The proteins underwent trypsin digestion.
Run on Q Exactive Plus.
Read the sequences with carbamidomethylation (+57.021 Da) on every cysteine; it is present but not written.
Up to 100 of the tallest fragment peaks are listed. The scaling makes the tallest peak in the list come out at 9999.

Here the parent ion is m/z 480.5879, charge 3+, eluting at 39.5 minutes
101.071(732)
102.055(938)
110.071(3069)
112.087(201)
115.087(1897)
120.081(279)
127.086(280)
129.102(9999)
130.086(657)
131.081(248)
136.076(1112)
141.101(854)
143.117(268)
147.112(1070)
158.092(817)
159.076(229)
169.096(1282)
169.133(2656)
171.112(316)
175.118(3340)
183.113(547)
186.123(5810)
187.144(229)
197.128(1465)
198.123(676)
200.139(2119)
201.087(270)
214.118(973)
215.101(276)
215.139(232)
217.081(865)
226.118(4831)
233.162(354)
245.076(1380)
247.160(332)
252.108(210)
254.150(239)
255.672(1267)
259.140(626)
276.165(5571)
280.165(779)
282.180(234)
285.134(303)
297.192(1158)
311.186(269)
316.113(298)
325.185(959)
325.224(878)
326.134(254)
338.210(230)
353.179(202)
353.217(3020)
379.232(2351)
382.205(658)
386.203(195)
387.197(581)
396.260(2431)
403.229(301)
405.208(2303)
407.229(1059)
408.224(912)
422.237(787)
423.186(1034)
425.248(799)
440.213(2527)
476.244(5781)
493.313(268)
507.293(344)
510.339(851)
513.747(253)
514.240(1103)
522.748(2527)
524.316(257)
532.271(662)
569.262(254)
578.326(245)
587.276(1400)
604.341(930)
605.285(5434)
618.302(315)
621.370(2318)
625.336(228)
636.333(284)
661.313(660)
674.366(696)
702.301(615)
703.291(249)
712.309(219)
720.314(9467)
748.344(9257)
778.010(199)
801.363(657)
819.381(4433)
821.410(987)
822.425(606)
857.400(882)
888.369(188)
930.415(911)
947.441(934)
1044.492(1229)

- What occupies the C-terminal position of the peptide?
  Arginine, symbol R.

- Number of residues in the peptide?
  A total of 13 residues.

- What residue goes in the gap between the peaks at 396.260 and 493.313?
  The spacing comes out at 97.053. That corresponds to proline (P), residue mass 97.053.

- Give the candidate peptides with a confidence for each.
  AKPVPQVDEAETR, secure, 98%

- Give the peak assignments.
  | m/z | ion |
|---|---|
| 101.071 | imm. Q |
| 102.055 | imm. E |
| 112.087 | imm. R-NH3 |
| 158.092 | y1-NH3 |
| 169.133 | int. PV-CO |
| 175.118 | y1 |
| 183.113 | b2-NH3 |
| 197.128 | int. PV |
| 198.123 | int. PQ-CO |
| 200.139 | b2 |
| 201.087 | int. EA |
| 215.101 | int. VD |
| 217.081 | int. DE-CO |
| 226.118 | int. PQ |
| 245.076 | int. DE |
| 247.160 | b5(2+) |
| 259.140 | y2-NH3 |
| 276.165 | y2 |
| 280.165 | b3-NH3 |
| 297.192 | b3 |
| 311.186 | b6(2+) |
| 316.113 | int. DEA |
| 325.185 | int. VPQ |
| 325.224 | int. KPV |
| 379.232 | b4-NH3 |
| 387.197 | y3-H2O |
| 396.260 | b4 |
| 405.208 | y3 |
| 422.237 | int. PVPQ |
| 440.213 | int. PQVD |
| 476.244 | y4 |
| 493.313 | b5 |
| 513.747 | y9-H2O(2+) |
| 514.240 | y9-NH3(2+) |
| 522.748 | y9(2+) |
| 587.276 | y5-H2O |
| 604.341 | b6-NH3 |
| 605.285 | y5 |
| 621.370 | b6 |
| 636.333 | int. PVPQVD |
| 702.301 | y6-H2O |
| 703.291 | y6-NH3 |
| 720.314 | y6 |
| 819.381 | y7 |
| 930.415 | y8-NH3 |
| 947.441 | y8 |
| 1044.492 | y9 |